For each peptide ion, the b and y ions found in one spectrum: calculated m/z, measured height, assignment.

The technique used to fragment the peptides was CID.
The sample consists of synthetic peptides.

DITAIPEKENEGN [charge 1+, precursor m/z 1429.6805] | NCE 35
401.2031 1 "b(4)" / 433.1678 1 "y(4)"
514.2871 2 "b(5)" / 562.2103 1 "y(5)"
611.3399 1 "b(6)" / 690.3053 13 "y(6)"
740.3825 1 "b(7)" / 819.3479 2 "y(7)"
868.4775 1 "b(8)" / 916.4007 100 "y(8)"
997.5201 8 "b(9)" / 1029.4847 7 "y(9)"
1100.5219 3 "y(10)" / 1111.5630 5 "b(10)"
1201.5696 3 "y(11)" / 1240.6056 6 "b(11)"
1297.6271 4 "b(12)" / 1314.6536 3 "y(12)"

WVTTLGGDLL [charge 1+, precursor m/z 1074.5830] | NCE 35
387.2027 2 "b(3)" / 417.2344 1 "y(4)"
474.2558 4 "y(5)" / 488.2504 1 "b(4)"
587.3399 18 "y(6)" / 601.3344 21 "b(5)"
658.3559 15 "b(6)" / 688.3876 17 "y(7)"
715.3774 6 "b(7)" / 789.4352 37 "y(8)"
830.4043 73 "b(8)" / 888.5037 2 "y(9)"
943.4883 100 "b(9)"

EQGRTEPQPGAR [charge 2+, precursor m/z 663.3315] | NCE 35
246.1561 2 "y(2)" / 400.2303 18 "y(4)"
471.2310 4 "b(4)" / 512.2463 1 "b(9)^2"
528.2889 3 "y(5)" / 534.7809 11 "y(10)^2"
572.2787 16 "b(5)" / 576.2756 7 "b(11)^2"
598.8102 84 "y(11)^2" / 625.3416 100 "y(6)"
701.3213 42 "b(6)" / 754.3842 8 "y(7)"
798.3741 4 "b(7)" / 855.4319 10 "y(8)"
926.4326 25 "b(8)" / 1151.5439 9 "b(11)"

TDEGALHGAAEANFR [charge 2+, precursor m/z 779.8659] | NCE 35
217.0819 1 "b(2)" / 322.1874 2 "y(2)"
346.1245 1 "b(3)" / 389.6957 1 "y(7)^2"
391.1774 1 "b(8)^2" / 403.1460 1 "b(4)"
426.6960 1 "b(9)^2" / 436.2303 4 "y(3)"
462.2145 1 "b(10)^2" / 474.1831 5 "b(5)"
486.7359 14 "y(9)^2" / 507.2674 18 "y(4)"
526.7358 1 "b(11)^2" / 543.2780 6 "y(10)^2"
562.2543 1 "b(12)^2" / 578.7965 5 "y(11)^2"
587.2672 4 "b(6)" / 607.3073 17 "y(12)^2"
619.2758 1 "b(13)^2" / 636.3100 11 "y(5)"
671.8286 64 "y(13)^2" / 692.8101 1 "b(14)^2"
707.3471 21 "y(6)" / 724.3260 33 "b(7)"
729.3420 4 "y(14)^2" / 781.3475 1 "b(8)"
835.4057 100 "y(8)" / 852.3846 11 "b(9)"
923.4218 6 "b(10)" / 972.4646 70 "y(9)"
1052.4644 12 "b(11)" / 1085.5487 17 "y(10)"
1123.5015 3 "b(12)" / 1156.5858 1 "y(11)"
1213.6073 2 "y(12)" / 1237.5443 3 "b(13)"
1342.6498 1 "y(13)" / 1384.6128 3 "b(14)"
1457.6768 1 "y(14)"

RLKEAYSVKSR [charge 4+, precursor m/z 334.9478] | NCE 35
131.5791 1 "y(2)^2" / 133.4340 1 "b(3)^3"
135.5999 1 "b(2)^2" / 163.7763 1 "y(4)^3"
175.1190 21 "y(1)" / 195.6266 17 "y(3)^2"
199.6473 6 "b(3)^2" / 200.1272 1 "b(5)^3"
245.1608 14 "y(4)^2" / 247.1414 7 "y(6)^3"
262.1510 82 "y(2)" / 264.1686 52 "b(4)^2"
270.1924 85 "b(2)" / 270.8205 24 "y(7)^3"
283.4923 17 "b(7)^3" / 288.6768 92 "y(5)^2"
299.6872 11 "b(5)^2" / 313.8347 13 "y(8)^3"
316.5151 11 "b(8)^3" / 356.5330 11 "y(9)^3"
359.2135 7 "b(9)^3" / 370.2085 75 "y(6)^2"
381.2189 17 "b(6)^2" / 388.2242 21 "b(10)^3"
390.2459 69 "y(3)" / 394.2277 23 "y(10)^3"
398.2874 78 "b(3)" / 405.7271 100 "y(7)^2"
424.7349 10 "b(7)^2" / 470.2484 66 "y(8)^2"
474.2691 7 "b(8)^2" / 489.3144 11 "y(4)"
527.3300 4 "b(4)" / 534.2958 2 "y(9)^2"
538.3166 2 "b(9)^2" / 576.3464 17 "y(5)"
581.8326 1 "b(10)^2" / 590.8379 1 "y(10)^2"
598.3671 2 "b(5)" / 739.4097 2 "y(6)"

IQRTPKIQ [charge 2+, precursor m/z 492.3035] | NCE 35
147.0764 1 "y(1)" / 242.1499 5 "b(2)"
243.1577 8 "y(4)^2" / 250.1530 1 "b(4)^2"
260.1605 6 "y(2)" / 298.6794 1 "b(5)^2"
362.7269 22 "b(6)^2" / 371.7321 1 "y(6)^2"
388.2554 1 "y(3)" / 398.2510 5 "b(3)"
419.2689 100 "b(7)^2" / 435.7614 3 "y(7)^2"
485.3082 3 "y(4)" / 499.2987 4 "b(4)"
586.3559 1 "y(5)" / 596.3515 1 "b(5)"
724.4464 32 "b(6)" / 742.4570 5 "y(6)"
837.5305 9 "b(7)" / 870.5156 1 "y(7)"

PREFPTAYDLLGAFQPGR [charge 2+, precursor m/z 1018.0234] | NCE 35
329.1932 5 "y(3)" / 383.2037 3 "b(3)"
457.2518 2 "y(4)" / 530.2722 4 "b(4)"
537.2905 1 "y(10)^2" / 539.2536 2 "b(9)^2"
604.3202 4 "y(5)" / 618.8222 1 "y(11)^2"
627.3250 1 "b(5)" / 652.3377 1 "b(11)^2"
654.3408 1 "y(12)^2" / 675.3573 3 "y(6)"
680.8484 1 "b(12)^2" / 704.8646 1 "y(13)^2"
716.3670 1 "b(13)^2" / 728.3726 2 "b(6)"
732.3787 10 "y(7)" / 753.3910 1 "y(14)^2"
799.4097 3 "b(7)" / 826.9252 1 "y(15)^2"
845.4628 9 "y(8)" / 853.9305 3 "b(15)^2"
891.4465 1 "y(16)^2" / 902.4568 2 "b(16)^2"
958.5469 100 "y(9)" / 962.4730 6 "b(8)"
969.4971 6 "y(17)^2" / 1073.5739 9 "y(10)"
1077.5000 83 "b(9)" / 1190.5841 5 "b(10)"
1236.6372 8 "y(11)" / 1303.6681 7 "b(11)"
1307.6743 7 "y(12)" / 1360.6896 3 "b(12)"
1408.7219 3 "y(13)" / 1431.7267 5 "b(13)"
1505.7747 24 "y(14)" / 1578.7952 5 "b(14)"
1652.8431 9 "y(15)" / 1706.8536 12 "b(15)"
1781.8857 8 "y(16)" / 1803.9065 1 "b(16)"
1860.9279 3 "b(17)"